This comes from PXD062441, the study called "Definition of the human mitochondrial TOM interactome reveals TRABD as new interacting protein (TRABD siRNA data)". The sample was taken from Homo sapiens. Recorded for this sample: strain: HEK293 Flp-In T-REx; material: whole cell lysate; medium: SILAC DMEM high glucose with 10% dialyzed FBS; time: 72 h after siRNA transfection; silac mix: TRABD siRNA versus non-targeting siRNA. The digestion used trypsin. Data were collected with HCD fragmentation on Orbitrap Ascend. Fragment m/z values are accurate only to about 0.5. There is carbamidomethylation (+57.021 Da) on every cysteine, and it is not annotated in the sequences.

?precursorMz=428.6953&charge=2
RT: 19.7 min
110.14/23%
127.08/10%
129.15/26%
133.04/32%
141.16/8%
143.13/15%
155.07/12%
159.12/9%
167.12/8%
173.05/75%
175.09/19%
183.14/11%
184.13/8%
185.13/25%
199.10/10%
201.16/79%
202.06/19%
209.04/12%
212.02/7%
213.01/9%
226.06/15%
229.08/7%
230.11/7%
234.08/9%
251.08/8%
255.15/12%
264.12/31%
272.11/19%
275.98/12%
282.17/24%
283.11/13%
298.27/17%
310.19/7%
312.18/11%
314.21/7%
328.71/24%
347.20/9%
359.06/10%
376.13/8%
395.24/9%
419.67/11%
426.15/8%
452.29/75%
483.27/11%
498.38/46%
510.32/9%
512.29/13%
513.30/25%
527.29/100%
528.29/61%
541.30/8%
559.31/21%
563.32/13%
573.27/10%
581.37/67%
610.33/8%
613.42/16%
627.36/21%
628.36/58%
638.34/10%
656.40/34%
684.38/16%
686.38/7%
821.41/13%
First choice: DCEGLPR(+10.01)
How sure: 90%
Calculated monoisotopic mass: 855.3784 Da; Share of listed intensity explained: 21%; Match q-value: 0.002; Order not fixed by the main ion series: D1-C2
Fragment ions:
167.12  y1-H2O
185.13  y1
264.12  y2-H2O
275.98  b2
282.17  y2
395.24  y3
419.67  parent-H2O 2+
452.29  y4
563.32  y5-H2O
581.37  y5